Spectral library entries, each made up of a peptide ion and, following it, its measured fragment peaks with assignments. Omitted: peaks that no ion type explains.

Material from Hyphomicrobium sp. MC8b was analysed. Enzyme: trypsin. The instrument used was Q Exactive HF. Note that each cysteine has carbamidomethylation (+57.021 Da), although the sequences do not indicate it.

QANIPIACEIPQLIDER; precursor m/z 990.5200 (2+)
172.109   2 = a2
175.119   15 = y1
182.092   5 = b2-H2O
183.077   12 = b2-NH3
183.149   13 = internal IP-CO
185.129   4 = internal IA
186.087   4 = internal AN
200.103   29 = b2
211.145   8 = internal IP
226.118   5 = internal PQ
282.181   6 = internal PIA
286.152   2 = a3
296.135   16 = b3-H2O
297.118   22 = b3-NH3
304.161   39 = y2
314.146   41 = b3
339.203   4 = internal IPQ
361.117   3 = internal ACE
399.234   8 = a4
409.219   10 = b4-H2O
410.202   6 = b4-NH3
419.191   7 = y3
427.230   8 = b4
532.273   3 = y4
571.253   9 = internal PIACE
645.355   4 = y5
684.339   9 = internal PIACEI
853.443   4 = y7-NH3
870.468   41 = y7
983.551   12 = y8
1112.605   8 = y9
1272.632   15 = y10
1343.663   26 = y11
1456.750   8 = y12
1536.777   5 = y13-NH3
1553.802   100 = y13
Assignment confidence: near certain, 99%